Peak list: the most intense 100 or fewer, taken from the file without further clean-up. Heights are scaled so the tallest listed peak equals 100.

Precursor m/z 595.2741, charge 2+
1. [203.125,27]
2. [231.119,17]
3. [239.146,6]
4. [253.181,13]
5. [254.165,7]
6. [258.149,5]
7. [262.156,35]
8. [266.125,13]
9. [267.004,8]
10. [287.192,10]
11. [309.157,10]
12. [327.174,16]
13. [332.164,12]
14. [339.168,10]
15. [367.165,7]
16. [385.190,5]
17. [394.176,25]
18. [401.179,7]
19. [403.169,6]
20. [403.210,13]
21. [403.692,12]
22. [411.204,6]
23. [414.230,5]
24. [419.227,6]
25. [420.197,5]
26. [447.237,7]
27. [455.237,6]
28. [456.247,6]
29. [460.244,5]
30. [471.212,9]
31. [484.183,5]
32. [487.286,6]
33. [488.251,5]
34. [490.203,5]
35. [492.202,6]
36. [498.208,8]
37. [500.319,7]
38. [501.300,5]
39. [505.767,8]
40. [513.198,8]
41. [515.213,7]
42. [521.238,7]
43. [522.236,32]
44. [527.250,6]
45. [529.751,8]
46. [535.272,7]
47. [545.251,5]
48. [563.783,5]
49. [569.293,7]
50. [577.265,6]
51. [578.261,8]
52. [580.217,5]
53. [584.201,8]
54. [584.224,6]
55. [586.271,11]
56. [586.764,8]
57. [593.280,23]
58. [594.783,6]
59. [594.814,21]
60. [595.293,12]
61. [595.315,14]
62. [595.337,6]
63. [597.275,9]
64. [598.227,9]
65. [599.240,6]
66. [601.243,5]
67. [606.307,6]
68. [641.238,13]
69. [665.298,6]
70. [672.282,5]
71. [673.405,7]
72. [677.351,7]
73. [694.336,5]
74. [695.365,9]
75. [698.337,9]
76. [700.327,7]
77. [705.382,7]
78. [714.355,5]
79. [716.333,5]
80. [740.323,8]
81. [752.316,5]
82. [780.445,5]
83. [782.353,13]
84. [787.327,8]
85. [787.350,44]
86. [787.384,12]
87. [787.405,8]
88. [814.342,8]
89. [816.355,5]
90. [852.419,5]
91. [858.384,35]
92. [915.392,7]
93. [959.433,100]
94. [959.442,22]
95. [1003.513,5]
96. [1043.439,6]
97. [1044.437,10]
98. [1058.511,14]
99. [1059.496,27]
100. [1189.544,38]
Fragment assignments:
y(4) 522.236
y(5) 593.280
y(7) 787.350
y(7)++ 394.176
y(8) 858.384
y(9) 959.433
y(10) 1058.511
y(10)++ 529.751
b(2) 231.119
b(3) 332.164
b(6) 597.275
b(9) 915.392
b(10) 1043.439
y(2)-NH3 258.149
y(9)-H2O++ 471.212
y(10)-NH3++ 521.238
b(4)-H2O 385.190
a(2) 203.125
precursor-H2O++ 586.271
precursor-NH3++ 586.764
precursor 1189.544
int(AGH) 266.125
Possible peptides: {"MVTAGHAC[Carbamidomethyl]SQK": 0.99}
Modifications: carbamidomethylation on C8
Error: -3.6 ppm
Explained intensity: 41%
Backbone bonds with an ion: 8 of 10
Stretches of unproven order: G5-H6, C8-S9

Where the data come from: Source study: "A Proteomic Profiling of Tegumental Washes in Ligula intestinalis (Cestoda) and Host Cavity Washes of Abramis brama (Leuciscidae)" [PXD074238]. Sample details: extract: PBS wash with protease inhibitors. Proteins were proteolysed with trypsin. Spectra were acquired on timsTOF Pro.